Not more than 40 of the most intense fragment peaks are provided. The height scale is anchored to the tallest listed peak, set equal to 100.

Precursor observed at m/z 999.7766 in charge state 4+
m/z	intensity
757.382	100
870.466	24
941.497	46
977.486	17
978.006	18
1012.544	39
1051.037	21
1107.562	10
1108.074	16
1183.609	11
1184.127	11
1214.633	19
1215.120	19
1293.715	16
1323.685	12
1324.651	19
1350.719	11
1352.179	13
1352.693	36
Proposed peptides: {"STGDVKQSNLIRQPDGSVAFLVDFAGPALAALPEDAAVR": "90%"}
Mods: none
Monoisotopic mass: 3995.0752 Da
Precursor error: +0.5 ppm
Intensity explained: 75%
Protein: Glucans biosynthesis protein G (opgG, Q88D03)
Position in protein: 403-441
Neutral mass: 3995.077 Da
Order not fixed by the main ion series: S1-A19, V22-D23, F24-A25, P27-L29, P33-R39
Assigned peaks: 757.38 y7, 870.47 y8, 941.50 y9, 1012.54 y10, 1293.72 y13, 1350.72 y14, 977.49 b19^2+, 1051.04 b20^2+, 1107.56 b21^2+, 1214.63 b23^2+, 1323.69 b25^2+, 1352.18 b26^2+, 1108.07 b21^2+ 13C

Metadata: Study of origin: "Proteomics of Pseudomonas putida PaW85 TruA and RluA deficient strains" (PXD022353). Sample from Pseudomonas putida KT2440. Sample conditions: strain: PaW85 (KT2440 isogenic); material: whole cells; genotype: rluA deletion; medium: M9 glucose + casamino acids; time: mid-log phase. Cleaved with trypsin. These spectra were measured on LTQ Orbitrap XL.